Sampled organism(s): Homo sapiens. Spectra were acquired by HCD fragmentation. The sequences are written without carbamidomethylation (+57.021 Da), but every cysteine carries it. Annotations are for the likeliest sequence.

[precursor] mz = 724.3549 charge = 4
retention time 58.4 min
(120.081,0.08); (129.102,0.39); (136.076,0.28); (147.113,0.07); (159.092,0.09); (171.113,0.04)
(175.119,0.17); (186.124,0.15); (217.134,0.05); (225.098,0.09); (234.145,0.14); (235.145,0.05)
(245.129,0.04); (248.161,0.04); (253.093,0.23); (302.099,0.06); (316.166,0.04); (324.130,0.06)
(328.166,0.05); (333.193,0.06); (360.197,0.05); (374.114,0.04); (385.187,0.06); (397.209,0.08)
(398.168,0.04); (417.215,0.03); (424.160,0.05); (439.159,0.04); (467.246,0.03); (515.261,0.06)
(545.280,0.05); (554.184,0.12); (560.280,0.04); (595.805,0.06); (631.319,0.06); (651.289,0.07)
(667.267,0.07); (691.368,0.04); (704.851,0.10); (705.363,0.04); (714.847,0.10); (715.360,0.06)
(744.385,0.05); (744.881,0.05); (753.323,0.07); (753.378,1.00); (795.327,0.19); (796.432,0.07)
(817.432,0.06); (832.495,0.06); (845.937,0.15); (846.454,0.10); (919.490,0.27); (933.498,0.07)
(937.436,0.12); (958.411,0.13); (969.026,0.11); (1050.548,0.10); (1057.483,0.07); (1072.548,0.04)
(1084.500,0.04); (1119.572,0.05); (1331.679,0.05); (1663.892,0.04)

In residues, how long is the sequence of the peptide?
25 residues in total.

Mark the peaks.
120.08 Imm-F, 136.08 Imm-Y, 175.12 y1, 186.12 int GK, 217.13 int PF-CO, 225.10 a2, 245.13 int PF, 253.09 b2, 302.10 int ADD, 316.17 int PFA, 324.13 b3, 333.19 int FGK, 398.17 b7 2+, 417.22 int PFAT, 439.16 b4, 515.26 y4, 545.28 y9 2+, 554.18 b5, 595.81 y10 2+, 631.32 y11 2+, 667.27 b6, 704.85 y12 2+, 753.38 y13 2+, 795.33 b7, 817.43 y14 2+, 845.94 y15 2+, 1050.55 y18 2+

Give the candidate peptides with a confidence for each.
* DHADDIQYVFGKPFATPTGYRPQDR (prob. 0.99)

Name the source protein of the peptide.
Bile salt-activated lipase (CEL, P19835), residues 454 to 478.

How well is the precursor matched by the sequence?
Against the calculated m/z of 724.3519, the error is +4.2 ppm.